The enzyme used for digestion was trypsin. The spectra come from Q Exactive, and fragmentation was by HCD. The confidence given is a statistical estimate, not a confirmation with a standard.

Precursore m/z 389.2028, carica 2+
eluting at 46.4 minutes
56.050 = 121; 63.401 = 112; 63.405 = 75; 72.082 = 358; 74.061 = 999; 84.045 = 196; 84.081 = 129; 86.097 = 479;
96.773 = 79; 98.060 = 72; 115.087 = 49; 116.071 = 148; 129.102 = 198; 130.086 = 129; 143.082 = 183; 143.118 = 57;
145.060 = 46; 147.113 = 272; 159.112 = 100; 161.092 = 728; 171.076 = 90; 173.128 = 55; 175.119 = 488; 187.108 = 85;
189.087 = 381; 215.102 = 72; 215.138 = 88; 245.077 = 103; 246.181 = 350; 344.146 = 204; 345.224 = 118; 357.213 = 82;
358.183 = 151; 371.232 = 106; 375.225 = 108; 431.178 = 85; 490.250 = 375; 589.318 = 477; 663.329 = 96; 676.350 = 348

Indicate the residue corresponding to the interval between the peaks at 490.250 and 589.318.
Subtraction gives 99.068, which matches the residue mass of valine (V) (99.068).

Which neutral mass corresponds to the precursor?
In daltons, 776.391, from (m/z − 1.00728) × 2.

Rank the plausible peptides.
TSVDEVK
Confidence in the match: near certain, 99%
Alternatives: none found

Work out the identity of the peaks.
72.082 is immonium V, 74.061 is a1, 84.045 is immonium E-H2O, 84.081 is immonium K-NH3, 129.102 is y1-H2O, 130.086 is y1-NH3, 147.113 is y1, 159.112 is int SV-CO, 161.092 is a2, 171.076 is b2-H2O, 187.108 is int SV, 189.087 is b2, 215.102 is int VD, 245.077 is int DE, 246.181 is y2, 344.146 is int VDE, 357.213 is y3-H2O, 375.225 is y3, 431.178 is int SVDE, 490.250 is y4, 589.318 is y5, 676.350 is y6

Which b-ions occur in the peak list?
b2.